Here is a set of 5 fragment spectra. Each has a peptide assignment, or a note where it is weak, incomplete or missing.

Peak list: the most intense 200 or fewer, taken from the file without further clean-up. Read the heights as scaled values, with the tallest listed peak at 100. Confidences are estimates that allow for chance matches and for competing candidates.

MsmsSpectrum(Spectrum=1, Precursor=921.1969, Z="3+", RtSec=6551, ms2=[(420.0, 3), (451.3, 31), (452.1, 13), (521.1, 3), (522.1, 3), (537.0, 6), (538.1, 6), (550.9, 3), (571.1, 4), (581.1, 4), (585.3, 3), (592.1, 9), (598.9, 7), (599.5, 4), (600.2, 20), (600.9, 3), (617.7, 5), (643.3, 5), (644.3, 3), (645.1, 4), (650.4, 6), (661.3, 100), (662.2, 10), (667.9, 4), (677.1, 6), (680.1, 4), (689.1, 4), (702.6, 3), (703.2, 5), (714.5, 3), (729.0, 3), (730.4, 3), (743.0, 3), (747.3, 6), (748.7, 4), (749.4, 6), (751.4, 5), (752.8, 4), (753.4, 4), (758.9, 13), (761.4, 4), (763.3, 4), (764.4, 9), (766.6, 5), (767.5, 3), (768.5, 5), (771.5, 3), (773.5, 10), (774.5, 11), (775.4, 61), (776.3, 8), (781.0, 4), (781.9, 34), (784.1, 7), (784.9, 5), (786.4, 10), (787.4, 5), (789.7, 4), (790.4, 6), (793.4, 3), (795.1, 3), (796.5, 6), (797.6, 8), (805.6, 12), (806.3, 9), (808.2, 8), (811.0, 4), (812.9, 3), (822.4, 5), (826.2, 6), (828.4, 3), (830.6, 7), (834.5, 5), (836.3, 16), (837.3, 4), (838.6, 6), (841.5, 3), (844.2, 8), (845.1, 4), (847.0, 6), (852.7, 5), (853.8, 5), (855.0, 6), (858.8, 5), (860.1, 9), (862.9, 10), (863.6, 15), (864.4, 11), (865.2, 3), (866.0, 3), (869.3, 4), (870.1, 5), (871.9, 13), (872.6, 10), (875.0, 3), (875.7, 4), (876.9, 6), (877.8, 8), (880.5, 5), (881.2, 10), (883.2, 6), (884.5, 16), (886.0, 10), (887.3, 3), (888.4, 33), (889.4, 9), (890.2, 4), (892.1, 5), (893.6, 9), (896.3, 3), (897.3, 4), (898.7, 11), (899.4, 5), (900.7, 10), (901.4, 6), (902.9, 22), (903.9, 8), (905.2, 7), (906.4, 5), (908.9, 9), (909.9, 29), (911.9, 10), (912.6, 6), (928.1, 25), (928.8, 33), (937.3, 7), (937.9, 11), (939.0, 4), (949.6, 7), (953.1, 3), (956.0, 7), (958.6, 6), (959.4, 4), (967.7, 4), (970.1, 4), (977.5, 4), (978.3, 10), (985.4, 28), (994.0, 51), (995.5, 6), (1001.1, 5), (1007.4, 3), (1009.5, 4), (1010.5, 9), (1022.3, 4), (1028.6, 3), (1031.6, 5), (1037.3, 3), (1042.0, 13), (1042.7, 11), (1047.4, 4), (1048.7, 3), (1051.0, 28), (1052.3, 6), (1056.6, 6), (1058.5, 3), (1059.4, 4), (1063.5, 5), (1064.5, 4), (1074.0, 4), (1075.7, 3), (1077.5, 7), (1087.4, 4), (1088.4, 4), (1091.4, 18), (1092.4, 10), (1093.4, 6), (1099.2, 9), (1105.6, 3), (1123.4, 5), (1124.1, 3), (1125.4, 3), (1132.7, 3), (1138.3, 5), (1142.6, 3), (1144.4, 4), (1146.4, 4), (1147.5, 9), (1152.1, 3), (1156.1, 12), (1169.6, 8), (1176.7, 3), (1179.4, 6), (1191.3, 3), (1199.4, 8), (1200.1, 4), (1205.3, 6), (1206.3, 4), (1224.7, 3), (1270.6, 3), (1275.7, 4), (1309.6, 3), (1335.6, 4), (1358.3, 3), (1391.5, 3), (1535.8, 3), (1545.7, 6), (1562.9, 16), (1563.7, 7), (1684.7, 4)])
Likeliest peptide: [+304.2071]-FPTLTNINENNPTLLNPIK[+304.2071] (prob. 99%)
Modified residues: a TMTpro tag on the N-terminus and a TMTpro tag on K19; Calculated monoisotopic mass: 2760.5671 Da; Precursor error: +0.6 ppm; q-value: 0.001; Protein match: NADH-ubiquinone oxidoreductase chain 5 (MT-ND5, P03915); Residues: 437-455; Observed mass: 2760.569 Da; Stretches of unproven order: F1-L4, T5-N6, I7-N11, P12-T13, P17-I18
Ion assignments:
m/z 451.3: y1
m/z 600.2: y8^2
m/z 661.3: y3
m/z 662.2: y3 isotope
m/z 763.3: b4
m/z 775.4: y4
m/z 776.3: y4 isotope
m/z 781.9: b11^2
m/z 871.9: b13-H2O^2
m/z 881.2: b13^2
m/z 888.4: y5
m/z 889.4: y5 isotope
m/z 937.9: b14^2
m/z 978.3: b6
m/z 994.0: b15^2
m/z 1042.0: b16-H2O^2
m/z 1051.0: b16^2
m/z 1156.1: b18^2 or y18^2

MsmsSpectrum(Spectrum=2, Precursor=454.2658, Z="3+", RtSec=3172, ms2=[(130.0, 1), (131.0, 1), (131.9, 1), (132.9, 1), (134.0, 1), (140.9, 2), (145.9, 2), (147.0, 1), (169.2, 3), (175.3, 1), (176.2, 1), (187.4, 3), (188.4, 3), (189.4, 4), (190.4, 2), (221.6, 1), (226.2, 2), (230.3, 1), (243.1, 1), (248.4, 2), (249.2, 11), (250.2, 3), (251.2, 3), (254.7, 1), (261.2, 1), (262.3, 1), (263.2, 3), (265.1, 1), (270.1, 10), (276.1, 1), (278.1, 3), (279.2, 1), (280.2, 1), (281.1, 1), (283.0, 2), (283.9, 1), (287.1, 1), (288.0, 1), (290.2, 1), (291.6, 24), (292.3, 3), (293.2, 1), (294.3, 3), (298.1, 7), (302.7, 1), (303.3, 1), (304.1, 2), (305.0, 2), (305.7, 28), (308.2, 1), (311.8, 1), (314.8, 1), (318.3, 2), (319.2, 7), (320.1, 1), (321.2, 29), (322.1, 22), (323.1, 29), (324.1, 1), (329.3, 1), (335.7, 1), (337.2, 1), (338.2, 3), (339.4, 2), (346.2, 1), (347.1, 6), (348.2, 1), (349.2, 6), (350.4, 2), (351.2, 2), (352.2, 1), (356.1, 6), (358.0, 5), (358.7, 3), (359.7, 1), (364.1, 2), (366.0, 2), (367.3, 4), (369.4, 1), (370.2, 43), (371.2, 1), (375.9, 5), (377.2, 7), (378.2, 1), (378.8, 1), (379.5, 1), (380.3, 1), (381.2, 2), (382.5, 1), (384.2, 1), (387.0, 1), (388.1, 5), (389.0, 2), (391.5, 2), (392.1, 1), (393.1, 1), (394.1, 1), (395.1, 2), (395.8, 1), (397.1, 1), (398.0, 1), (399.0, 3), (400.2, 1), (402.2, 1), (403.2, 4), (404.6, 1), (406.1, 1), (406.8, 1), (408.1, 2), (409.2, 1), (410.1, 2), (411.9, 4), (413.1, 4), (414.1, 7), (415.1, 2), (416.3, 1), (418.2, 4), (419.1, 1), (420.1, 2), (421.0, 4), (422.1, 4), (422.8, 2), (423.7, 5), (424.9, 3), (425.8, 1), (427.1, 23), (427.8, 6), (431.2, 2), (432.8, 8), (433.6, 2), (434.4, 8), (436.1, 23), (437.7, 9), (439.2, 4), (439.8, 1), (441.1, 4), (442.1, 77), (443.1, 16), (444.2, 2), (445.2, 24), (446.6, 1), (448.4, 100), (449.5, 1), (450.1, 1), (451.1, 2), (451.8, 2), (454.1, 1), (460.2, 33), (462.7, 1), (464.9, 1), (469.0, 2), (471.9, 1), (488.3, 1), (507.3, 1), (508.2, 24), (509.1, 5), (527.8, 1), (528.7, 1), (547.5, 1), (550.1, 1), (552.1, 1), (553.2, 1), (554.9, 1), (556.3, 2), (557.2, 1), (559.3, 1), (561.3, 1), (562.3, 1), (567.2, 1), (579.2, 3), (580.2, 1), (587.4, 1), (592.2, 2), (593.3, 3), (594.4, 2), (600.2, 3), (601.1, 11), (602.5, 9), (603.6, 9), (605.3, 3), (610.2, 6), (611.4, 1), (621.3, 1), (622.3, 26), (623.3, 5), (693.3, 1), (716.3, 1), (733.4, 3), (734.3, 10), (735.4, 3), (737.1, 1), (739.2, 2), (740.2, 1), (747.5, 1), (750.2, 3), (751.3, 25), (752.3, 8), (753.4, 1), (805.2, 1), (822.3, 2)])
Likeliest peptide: [+304.2071]-HPAENGK[+304.2071] (prob. 99%)
Modified residues: a TMTpro tag on the N-terminus and a TMTpro tag on K7; Calculated monoisotopic mass: 1359.7756 Da; Precursor error: -0.0 ppm; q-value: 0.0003; Protein match: Beta-2-microglobulin (B2M, P61769); Residues: 33-39; Observed mass: 1359.776 Da; Stretches of unproven order: G6-K7
Ion assignments:
m/z 270.1: b2^2
m/z 305.7: b3^2
m/z 370.2: b4^2
m/z 414.1: a1
m/z 427.1: b5^2
m/z 442.1: b1
m/z 443.1: b1 isotope
m/z 448.4: precursor-H2O^3
m/z 460.2: y6^2
m/z 508.2: y2
m/z 509.1: y2 isotope
m/z 610.2: b3
m/z 611.4: b3 isotope
m/z 622.3: y3
m/z 623.3: y3 isotope
m/z 734.3: y4-NH3
m/z 735.4: y4-NH3 isotope
m/z 751.3: y4
m/z 752.3: y4 isotope

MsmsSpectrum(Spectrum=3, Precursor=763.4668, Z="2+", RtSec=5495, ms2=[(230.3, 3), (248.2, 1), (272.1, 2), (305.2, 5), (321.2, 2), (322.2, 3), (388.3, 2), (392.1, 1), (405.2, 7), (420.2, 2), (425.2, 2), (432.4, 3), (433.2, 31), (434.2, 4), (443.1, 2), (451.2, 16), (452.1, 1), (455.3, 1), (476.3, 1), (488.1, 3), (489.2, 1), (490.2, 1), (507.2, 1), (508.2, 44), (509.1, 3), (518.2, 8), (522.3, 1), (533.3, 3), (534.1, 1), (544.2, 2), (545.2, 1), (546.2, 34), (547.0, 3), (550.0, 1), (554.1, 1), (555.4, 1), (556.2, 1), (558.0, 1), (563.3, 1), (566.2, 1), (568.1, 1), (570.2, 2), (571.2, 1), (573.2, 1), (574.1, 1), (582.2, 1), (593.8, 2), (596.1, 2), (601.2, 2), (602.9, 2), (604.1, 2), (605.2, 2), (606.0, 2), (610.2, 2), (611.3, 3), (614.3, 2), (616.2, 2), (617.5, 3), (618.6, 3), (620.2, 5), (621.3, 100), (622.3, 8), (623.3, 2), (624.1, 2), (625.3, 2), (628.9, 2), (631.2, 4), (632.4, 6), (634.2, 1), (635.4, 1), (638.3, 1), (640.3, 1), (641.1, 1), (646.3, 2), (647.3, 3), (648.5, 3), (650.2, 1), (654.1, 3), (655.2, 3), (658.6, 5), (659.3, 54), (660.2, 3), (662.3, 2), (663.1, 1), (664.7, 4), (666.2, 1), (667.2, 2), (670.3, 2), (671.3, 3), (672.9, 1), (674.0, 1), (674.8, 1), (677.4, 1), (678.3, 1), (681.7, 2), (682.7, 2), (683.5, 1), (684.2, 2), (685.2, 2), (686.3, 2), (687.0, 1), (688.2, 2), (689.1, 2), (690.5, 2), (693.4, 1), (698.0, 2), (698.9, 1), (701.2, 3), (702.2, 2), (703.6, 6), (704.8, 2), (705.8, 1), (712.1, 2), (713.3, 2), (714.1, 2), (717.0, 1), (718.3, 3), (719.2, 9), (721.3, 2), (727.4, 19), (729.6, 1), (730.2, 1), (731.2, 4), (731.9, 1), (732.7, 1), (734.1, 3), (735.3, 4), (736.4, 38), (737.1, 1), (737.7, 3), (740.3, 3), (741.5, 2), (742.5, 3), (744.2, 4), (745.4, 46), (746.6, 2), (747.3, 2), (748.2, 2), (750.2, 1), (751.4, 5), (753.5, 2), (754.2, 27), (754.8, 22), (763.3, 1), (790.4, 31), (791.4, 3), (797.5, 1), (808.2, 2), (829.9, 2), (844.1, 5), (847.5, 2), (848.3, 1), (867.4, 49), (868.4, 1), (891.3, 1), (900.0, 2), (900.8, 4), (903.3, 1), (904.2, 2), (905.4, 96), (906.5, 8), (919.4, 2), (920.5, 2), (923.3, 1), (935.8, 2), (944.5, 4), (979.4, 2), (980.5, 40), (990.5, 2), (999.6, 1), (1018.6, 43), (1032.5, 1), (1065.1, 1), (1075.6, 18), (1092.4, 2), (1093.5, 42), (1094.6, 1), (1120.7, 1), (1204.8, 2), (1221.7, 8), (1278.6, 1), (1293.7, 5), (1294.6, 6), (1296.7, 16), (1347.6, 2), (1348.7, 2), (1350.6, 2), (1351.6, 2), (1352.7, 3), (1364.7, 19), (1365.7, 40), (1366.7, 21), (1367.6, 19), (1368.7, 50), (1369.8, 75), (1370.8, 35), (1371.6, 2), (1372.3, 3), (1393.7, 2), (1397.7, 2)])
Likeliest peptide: [+304.2071]-QLLMDLGK[+304.2071] (prob. 99%)
Modified residues: a TMTpro tag on the N-terminus and a TMTpro tag on K8; Calculated monoisotopic mass: 1524.9195 Da; Precursor error: -0.3 ppm; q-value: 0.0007; Protein match: PHD finger protein 20 (PHF20, Q9BVI0); Residues: 995-1002; Observed mass: 1524.919 Da; Stretches of unproven order: none
Ion assignments:
m/z 405.2: a1
m/z 433.2: b1
m/z 451.2: y1
m/z 452.1: y1 isotope
m/z 508.2: y2
m/z 509.1: y2 isotope
m/z 518.2: a2
m/z 546.2: b2
m/z 621.3: y3
m/z 622.3: y3 isotope
m/z 659.3: b3
m/z 660.2: b3 isotope
m/z 718.3: y4-H2O
m/z 719.2: y4-NH3
m/z 736.4: y4
m/z 754.2: precursor-H2O^2
m/z 790.4: b4
m/z 791.4: b4 isotope
m/z 867.4: y5
m/z 868.4: y5 isotope
m/z 905.4: b5
m/z 906.5: b5 isotope
m/z 980.5: y6
m/z 990.5: a6
m/z 1018.6: b6
m/z 1075.6: b7
m/z 1093.5: y7
m/z 1094.6: y7 isotope

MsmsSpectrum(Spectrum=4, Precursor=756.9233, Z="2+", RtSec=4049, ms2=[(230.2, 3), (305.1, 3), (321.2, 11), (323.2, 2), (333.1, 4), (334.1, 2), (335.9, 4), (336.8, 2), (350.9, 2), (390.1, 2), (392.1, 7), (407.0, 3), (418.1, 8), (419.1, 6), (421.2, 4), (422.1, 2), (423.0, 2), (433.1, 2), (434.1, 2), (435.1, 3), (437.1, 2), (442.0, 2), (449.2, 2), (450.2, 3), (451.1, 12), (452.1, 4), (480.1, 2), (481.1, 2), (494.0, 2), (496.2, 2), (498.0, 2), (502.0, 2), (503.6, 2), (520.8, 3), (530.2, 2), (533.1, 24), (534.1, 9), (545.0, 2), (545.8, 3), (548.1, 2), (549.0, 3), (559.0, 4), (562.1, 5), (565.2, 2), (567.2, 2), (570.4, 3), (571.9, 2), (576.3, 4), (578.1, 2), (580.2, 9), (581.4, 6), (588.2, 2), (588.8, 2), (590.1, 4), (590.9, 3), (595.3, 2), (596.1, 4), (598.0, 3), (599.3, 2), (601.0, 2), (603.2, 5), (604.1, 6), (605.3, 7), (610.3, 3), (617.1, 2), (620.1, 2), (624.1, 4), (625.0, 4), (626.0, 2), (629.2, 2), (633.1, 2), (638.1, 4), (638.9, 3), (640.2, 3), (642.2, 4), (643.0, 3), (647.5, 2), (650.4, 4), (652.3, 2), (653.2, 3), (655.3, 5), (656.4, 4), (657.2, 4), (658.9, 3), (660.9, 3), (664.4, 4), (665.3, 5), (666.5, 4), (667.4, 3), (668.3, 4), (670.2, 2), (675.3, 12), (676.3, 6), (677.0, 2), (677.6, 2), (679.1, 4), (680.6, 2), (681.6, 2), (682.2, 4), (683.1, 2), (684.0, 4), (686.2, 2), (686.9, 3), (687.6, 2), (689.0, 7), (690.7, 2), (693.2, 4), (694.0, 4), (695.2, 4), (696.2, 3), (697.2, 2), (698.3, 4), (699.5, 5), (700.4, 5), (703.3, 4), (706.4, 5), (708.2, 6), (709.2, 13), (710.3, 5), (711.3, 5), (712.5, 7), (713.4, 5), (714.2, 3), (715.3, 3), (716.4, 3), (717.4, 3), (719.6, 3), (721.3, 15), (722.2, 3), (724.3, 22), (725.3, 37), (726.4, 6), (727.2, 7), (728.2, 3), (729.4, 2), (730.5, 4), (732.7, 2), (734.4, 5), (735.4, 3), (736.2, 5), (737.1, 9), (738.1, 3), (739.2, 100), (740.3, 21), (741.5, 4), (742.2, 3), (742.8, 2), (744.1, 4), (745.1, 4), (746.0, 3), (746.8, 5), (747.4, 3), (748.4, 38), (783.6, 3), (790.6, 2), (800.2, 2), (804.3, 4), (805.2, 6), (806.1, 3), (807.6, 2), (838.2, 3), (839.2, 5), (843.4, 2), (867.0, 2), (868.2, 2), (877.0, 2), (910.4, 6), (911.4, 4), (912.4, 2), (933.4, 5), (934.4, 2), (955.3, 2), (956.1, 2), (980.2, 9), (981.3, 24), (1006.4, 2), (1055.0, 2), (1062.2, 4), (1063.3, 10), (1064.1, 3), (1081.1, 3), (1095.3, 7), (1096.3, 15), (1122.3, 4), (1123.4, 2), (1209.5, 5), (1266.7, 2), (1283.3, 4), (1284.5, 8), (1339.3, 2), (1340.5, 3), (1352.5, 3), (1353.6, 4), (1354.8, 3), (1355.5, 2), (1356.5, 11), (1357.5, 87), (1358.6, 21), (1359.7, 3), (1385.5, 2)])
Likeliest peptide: [+304.2071]-IDAAEEEK[+304.2071] (prob. 75%) or [+304.2071]-LEGAEEEK[+304.2071] (prob. 10%)
More than one sequence is compatible with the scan.
Observed mass: 1511.832 Da
Ion assignments for the first candidate:
m/z 418.1: b1
m/z 451.1: y1
m/z 452.1: y1 isotope
m/z 533.1: b2
m/z 534.1: b2 isotope
m/z 576.3: a3
m/z 580.2: y2
m/z 604.1: b3
m/z 675.3: b4
m/z 676.3: b4 isotope
m/z 709.2: y3
m/z 710.3: y3 isotope
m/z 804.3: b5
m/z 933.4: b6
m/z 934.4: b6 isotope
m/z 980.2: y6
m/z 1095.3: y7

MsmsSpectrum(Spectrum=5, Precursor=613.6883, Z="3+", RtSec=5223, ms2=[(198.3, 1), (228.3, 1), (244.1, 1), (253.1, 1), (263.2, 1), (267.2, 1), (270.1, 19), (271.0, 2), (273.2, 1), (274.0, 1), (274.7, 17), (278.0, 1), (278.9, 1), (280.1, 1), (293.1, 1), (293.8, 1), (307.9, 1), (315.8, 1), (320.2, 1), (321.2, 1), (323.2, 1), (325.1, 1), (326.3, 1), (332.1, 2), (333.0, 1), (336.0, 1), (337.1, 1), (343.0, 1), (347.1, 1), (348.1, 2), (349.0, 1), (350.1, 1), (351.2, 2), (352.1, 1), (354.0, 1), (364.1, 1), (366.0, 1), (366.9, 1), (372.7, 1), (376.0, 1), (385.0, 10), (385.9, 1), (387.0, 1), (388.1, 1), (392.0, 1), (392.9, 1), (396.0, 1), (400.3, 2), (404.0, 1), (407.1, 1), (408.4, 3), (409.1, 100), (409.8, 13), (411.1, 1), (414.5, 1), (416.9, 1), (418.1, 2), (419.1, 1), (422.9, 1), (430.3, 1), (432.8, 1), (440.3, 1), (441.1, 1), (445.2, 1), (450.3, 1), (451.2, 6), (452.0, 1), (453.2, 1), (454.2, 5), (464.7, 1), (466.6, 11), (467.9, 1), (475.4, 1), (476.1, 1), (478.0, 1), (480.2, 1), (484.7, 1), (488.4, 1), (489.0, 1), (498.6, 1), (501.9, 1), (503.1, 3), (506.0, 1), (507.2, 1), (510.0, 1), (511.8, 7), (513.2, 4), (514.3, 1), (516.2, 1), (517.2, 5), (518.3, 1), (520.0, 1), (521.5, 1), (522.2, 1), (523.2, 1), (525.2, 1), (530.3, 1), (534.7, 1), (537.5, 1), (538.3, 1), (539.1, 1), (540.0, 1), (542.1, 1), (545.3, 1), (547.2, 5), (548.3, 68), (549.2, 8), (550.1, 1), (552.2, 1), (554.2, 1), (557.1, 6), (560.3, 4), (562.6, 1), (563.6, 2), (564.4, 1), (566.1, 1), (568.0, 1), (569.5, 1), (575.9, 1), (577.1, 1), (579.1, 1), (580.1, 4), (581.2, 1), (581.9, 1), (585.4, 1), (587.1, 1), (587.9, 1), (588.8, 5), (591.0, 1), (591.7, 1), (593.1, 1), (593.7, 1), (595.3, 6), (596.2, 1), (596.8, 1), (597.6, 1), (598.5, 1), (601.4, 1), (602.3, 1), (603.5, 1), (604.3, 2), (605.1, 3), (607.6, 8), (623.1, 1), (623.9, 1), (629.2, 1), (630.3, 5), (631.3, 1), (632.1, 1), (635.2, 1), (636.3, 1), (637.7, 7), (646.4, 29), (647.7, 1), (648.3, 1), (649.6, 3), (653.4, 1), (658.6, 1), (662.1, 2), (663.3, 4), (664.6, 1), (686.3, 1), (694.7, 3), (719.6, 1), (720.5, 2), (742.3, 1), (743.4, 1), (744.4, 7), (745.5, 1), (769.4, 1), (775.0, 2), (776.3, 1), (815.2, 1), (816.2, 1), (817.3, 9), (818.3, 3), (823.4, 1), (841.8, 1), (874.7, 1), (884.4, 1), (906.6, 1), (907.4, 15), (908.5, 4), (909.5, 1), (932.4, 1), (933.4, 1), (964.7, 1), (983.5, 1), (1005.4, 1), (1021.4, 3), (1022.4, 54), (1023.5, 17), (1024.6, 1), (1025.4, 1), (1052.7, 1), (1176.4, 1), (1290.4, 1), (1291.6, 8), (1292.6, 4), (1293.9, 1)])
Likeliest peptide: [+304.2071]-LVLNYDPGDPK[+304.2071] (prob. 99%)
Modified residues: a TMTpro tag on the N-terminus and a TMTpro tag on K11; Calculated monoisotopic mass: 1838.0435 Da; Precursor error: -0.2 ppm; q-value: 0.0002; Protein match: E3 ubiquitin-protein ligase MSL2 (MSL2, Q9HCI7); Residues: 16-26; Observed mass: 1838.043 Da; Stretches of unproven order: L1-V2
Ion assignments:
m/z 274.7: y2^2
m/z 409.1: y5^2
m/z 451.2: y1
m/z 452.0: y1 isotope
m/z 454.2: b5^2
m/z 466.6: y6^2
m/z 511.8: b6^2
m/z 517.2: b2
m/z 518.3: b2 isotope
m/z 548.3: y2
m/z 549.2: y2 isotope
m/z 560.3: b7^2
m/z 588.8: b8^2
m/z 605.1: y8^2
m/z 607.6: precursor-H2O^3
m/z 630.3: b3
m/z 631.3: b3 isotope
m/z 646.4: b9^2
m/z 663.3: y3
m/z 694.7: b10^2
m/z 744.4: b4
m/z 745.5: b4 isotope
m/z 817.3: y5
m/z 818.3: y5 isotope
m/z 907.4: b5
m/z 908.5: b5 isotope
m/z 1022.4: b6
m/z 1023.5: b6 isotope
m/z 1291.6: b9
m/z 1292.6: b9 isotope

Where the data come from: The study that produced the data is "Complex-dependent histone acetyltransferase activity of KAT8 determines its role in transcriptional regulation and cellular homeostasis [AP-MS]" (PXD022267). In terms of species, the sample is from Homo sapiens. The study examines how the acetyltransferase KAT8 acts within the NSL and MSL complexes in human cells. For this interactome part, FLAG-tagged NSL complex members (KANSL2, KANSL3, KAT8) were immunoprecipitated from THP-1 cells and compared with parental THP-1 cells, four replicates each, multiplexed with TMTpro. Experimental condition: strain: THP-1; material: cells, anti-FLAG immunoprecipitate; treatment: anti-FLAG pull-down; mixed bait: parental, FLAG-KANSL2, FLAG-KANSL3, FLAG-KAT8. The protein sample was treated with trypsin for digestion. Note that the data were acquired on Orbitrap Fusion Lumos with CID fragmentation. The fragment scans are low resolution (about ±0.5 m/z).